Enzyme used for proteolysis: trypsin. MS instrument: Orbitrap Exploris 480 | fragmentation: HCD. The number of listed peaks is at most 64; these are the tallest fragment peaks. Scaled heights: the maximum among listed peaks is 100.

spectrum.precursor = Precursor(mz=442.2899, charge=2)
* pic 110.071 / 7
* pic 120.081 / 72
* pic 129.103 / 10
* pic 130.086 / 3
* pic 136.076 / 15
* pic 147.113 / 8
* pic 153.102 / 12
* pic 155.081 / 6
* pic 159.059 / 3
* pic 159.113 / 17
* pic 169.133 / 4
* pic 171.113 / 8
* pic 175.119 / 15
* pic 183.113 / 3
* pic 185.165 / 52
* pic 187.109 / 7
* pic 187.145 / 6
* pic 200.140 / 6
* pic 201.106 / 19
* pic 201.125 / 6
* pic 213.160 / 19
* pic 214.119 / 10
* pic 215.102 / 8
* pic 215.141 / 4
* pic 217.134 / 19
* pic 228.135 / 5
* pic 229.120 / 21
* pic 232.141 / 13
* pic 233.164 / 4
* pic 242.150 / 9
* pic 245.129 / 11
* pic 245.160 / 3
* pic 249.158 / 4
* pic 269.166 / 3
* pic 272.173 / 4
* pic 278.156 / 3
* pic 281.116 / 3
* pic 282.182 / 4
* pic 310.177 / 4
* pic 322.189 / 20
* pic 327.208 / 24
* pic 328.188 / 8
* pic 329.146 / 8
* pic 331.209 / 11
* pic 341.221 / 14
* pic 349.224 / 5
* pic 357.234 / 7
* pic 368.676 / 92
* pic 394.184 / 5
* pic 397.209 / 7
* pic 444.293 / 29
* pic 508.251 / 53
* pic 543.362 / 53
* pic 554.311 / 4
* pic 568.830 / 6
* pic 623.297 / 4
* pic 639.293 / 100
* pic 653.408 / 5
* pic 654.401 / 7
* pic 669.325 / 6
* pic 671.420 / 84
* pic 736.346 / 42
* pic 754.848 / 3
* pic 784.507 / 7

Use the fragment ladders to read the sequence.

A precursor at m/z 442.2899 with charge 2+ means a neutral mass of 882.565 Da.

Reading from the C-terminal end, the y series starts at water plus a proton (19.018):
y1 175.119: +156.101 = R
y2 232.141: +57.022 = G
y3 331.209: +99.068 = V
y4 444.293: +113.084 = L/I
y5 543.362: +99.069 = V
y6 671.420: +128.058 = Q
y7 784.507: +113.087 = L/I
Last y -> MH+ (whole peptide): 99.07 = V

Take a proton (1.007) as the start and read the b series from the N-terminus:
b2 213.160: +212.153 = possibly L/I + V (order not shown)
b3 341.221: +128.061 = Q

Match = VLQVLVGR, mass (calc.) = 882.565 Da. Telling L from I takes more than these masses.

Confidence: confident
Labelled peaks: 671.420 y6, 543.362 y5, 185.165 a2, 444.293 y4, 213.160 b2, 175.119 y1, 341.221 b3, 232.141 y2, 331.209 y3, 784.507 y7